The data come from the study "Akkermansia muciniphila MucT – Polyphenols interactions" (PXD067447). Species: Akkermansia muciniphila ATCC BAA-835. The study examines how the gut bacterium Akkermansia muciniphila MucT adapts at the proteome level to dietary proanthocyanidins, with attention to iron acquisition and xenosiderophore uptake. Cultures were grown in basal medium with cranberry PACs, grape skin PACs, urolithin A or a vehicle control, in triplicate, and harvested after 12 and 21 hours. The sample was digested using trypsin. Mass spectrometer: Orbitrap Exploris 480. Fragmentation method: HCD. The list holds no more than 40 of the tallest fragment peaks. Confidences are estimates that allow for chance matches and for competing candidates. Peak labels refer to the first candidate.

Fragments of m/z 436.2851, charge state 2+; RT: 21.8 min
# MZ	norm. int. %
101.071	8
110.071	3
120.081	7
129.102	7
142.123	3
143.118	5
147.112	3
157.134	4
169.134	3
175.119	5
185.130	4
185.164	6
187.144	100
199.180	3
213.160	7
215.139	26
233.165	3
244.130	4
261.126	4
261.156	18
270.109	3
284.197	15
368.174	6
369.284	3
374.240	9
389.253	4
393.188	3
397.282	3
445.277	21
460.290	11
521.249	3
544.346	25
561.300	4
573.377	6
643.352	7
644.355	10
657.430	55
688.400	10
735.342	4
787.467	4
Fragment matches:
129.10 y1-H2O
147.11 y1
157.13 internal-AI-CO
185.13 internal-AI
185.16 internal-IV-CO
187.14 a2
213.16 internal-IV
215.14 b2
244.13 y2-NH3
261.16 y2
284.20 internal-IVA
374.24 y3
397.28 internal-IIVA
445.28 y4
544.35 y5
657.43 y6
Putative IDs: {"TIIVAINK": "99%"}
Calculated mass: 870.5539 Da
Error: +2.1 ppm
Explained intensity: 72%
Cleavages seen: 6 of 7
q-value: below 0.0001
Species: Akkermansia muciniphila
Precursor neutral mass: 870.556 Da